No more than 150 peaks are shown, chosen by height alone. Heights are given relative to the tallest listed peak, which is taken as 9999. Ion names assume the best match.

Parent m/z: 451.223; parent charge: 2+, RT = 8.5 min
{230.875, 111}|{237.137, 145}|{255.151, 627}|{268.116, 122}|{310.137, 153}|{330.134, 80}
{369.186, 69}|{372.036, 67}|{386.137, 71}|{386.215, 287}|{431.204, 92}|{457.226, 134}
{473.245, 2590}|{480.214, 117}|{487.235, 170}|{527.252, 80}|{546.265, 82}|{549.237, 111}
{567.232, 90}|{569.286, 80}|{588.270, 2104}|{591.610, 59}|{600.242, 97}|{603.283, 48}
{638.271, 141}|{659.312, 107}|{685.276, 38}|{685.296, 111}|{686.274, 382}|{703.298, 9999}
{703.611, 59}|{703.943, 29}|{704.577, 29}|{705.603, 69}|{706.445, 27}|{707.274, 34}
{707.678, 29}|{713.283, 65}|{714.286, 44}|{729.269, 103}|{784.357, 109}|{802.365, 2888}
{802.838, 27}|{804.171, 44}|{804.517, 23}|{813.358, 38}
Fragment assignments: 386.215 y3, 473.245 y4, 588.270 y5, 703.298 y6, 802.365 y7, 369.186 y3-NH3, 685.296 y6-H2O, 686.274 y6-NH3, 784.357 y7-H2O
Peptide: VVDDSNPR
P(correct): 99%
Chemical formula: C36H60N12O15
Calculated monoisotopic mass: 900.4301 Da
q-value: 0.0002
Source protein: TonB-dependent receptor (CCNA_00338, A0A0H3C5N1)
Taxon: Caulobacter vibrioides
Measured neutral mass: 900.431 Da

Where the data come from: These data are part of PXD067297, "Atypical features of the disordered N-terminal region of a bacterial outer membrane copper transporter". The sample material stems from Caulobacter vibrioides NA1000. Conditions of this sample: strain: NA1000; medium: PYE. Peptides were generated by digestion with trypsin. Mass spectrometer used: timsTOF Pro.